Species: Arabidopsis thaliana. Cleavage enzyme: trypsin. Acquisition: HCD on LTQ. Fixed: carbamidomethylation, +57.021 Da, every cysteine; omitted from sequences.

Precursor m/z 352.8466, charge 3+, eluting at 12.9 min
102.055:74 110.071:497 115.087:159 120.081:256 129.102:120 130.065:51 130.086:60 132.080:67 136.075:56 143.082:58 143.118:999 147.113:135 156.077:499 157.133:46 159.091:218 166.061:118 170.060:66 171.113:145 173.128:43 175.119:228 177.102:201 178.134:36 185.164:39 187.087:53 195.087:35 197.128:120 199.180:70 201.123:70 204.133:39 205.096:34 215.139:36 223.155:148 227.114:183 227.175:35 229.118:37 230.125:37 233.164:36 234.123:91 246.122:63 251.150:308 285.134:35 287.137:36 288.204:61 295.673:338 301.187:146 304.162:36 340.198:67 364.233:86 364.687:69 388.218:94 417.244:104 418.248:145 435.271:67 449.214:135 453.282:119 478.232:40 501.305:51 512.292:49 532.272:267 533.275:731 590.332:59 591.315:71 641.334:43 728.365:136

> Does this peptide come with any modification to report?
No, there is none to report.

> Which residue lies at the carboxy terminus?
R, that is, arginine.

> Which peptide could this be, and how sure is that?
1) AAWSESHIR (confidence 0.99)

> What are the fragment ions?
102.055 imm(E), 110.071 imm(H), 115.087 a2, 143.082 b2, 159.091 imm(W), 175.119 y1, 288.204 y2, 364.687 y6^2, 449.214 y7-NH3^2, 512.292 y4, 641.334 y5, 728.365 y6

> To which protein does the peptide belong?
Probable xyloglucan endotransglucosylase/hydrolase protein 6 (XTH6, Q8LF99), residues 41 to 49; it is shared, with other genes numbering 3.

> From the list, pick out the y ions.
y1, y2, y4, y5 and y6.

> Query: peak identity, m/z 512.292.
That's y4 at m/z 512.292, in other words the last 4 residues (SHIR), charge 1+.

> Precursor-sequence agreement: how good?
Since the calculated m/z is 352.8456, the error works out to +3.0 ppm.